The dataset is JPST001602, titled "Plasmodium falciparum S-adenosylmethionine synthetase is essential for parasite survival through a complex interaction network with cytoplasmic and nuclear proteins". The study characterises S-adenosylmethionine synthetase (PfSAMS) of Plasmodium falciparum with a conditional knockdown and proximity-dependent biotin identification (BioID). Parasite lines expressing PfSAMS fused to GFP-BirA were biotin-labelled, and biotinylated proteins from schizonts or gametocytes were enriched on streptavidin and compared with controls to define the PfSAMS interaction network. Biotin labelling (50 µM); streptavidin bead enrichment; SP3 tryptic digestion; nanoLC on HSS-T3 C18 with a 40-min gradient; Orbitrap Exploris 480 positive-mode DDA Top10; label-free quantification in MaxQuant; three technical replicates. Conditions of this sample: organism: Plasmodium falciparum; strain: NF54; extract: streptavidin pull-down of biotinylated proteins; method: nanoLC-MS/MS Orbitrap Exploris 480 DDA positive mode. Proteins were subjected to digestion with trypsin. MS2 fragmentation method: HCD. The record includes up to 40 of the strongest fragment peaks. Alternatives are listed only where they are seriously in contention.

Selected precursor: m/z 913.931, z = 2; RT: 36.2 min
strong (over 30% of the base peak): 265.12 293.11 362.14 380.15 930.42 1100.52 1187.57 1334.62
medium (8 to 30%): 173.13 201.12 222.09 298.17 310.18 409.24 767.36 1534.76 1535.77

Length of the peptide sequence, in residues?
Residue count: 15.

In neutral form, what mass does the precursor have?
Mass (neutral) 1825.847 Da, computed as (m/z − 1.00728) × 2.

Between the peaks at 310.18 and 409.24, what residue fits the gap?
The residue mass of valine (V) is 99.07, which matches the gap of 99.06.

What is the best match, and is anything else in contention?
YESIFSGLYNDEVYK
Match probability: 99%

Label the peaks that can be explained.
[(173.13, "internal SI-CO"), (201.12, "internal SI"), (265.12, "a2"), (293.11, "b2"), (310.18, "y2"), (362.14, "b3-H2O"), (380.15, "b3"), (409.24, "y3"), (767.36, "y6"), (930.42, "y7"), (1100.52, "y9"), (1187.57, "y10"), (1334.62, "y11"), (1534.76, "y13"), (1535.77, "y13 iso1")]

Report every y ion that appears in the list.
y2, y3, y6, y7, y9, y10, y11 and y13.

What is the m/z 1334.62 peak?
m/z 1334.62 represents y11, namely the last 11 residues (FSGLYNDEVYK), charge 1+.

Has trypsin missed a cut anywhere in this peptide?
Zero missed sites.